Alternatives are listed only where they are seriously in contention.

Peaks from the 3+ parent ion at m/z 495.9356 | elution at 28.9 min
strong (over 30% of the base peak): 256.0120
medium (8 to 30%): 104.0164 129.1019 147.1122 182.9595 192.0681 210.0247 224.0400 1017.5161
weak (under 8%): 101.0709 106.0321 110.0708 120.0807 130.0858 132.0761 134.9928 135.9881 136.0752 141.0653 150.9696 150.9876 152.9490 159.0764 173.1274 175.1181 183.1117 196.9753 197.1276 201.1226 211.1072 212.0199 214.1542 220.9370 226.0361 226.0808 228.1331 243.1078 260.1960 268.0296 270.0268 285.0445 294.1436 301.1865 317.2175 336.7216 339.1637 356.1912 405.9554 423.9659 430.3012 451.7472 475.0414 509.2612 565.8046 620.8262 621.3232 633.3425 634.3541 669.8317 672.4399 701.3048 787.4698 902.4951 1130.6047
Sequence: INQLDDDNKLGLK
Certainty: 99%
Calculated monoisotopic mass: 1484.7835 Da
Precursor mass error: +1.0 ppm
Residues whose order the peaks leave open: I1-N2, N8-K9
Ions assigned: 101.0709: immonium Q; 129.1019: y1-H2O; 130.0858: y1-NH3; 147.1122: y1; 211.1072: b2-NH3; 228.1331: b2; 260.1960: y2; 317.2175: y3; 336.7216: y6^2; 339.1637: b3-NH3; 356.1912: b3; 430.3012: y4; 451.7472: y8^2; 509.2612: y9^2; 565.8046: y10^2; 620.8262: y11-H2O^2; 621.3232: y11-NH3^2; 672.4399: y6; 787.4698: y7; 902.4951: y8; 1017.5161: y9; 1130.6047: y10

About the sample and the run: Cleaved with trypsin. Measured on Q Exactive HF.